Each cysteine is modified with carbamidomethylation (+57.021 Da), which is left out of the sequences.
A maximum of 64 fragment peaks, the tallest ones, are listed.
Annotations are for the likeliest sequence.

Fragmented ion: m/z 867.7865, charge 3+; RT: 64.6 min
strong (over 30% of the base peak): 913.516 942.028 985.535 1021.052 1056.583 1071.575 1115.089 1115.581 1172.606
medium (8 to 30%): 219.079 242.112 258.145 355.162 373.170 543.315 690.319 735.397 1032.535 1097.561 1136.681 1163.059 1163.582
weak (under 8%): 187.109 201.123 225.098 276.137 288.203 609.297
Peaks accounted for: 288.203 -> y2 +LR, 1056.583 -> y10, 913.516 -> y16++, 985.535 -> y18++ +SG, 1021.052 -> y19++ +A, 1071.575 -> y20++ +T, 1115.089 -> y21++ +S, 1172.606 -> y22++ +D, 258.145 -> b3 +TGV, 373.170 -> b4 +D, 355.162 -> b4-H2O, 242.112 -> internal SGP, 276.137 -> internal FQ, 1115.581 -> y21++ 13C
Proposed peptide: TGVDSTASGPLFQQRPYPSPGAVLR
Chance of being right: 0.90
Modifications: none; Elemental formula: C115H181N33O36; Calculated monoisotopic mass: 2600.3347 Da; Bonds covered: 8 of 24; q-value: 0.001; Protein match: Polyglutamine-binding protein 1 (DPMN_120456, A0A9D4GJU1); Residues: 267-291; Taxon: Dreissena polymorpha

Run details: The sample material stems from Dreissena polymorpha. Cleavage enzyme: trypsin. Instrument: Q Exactive.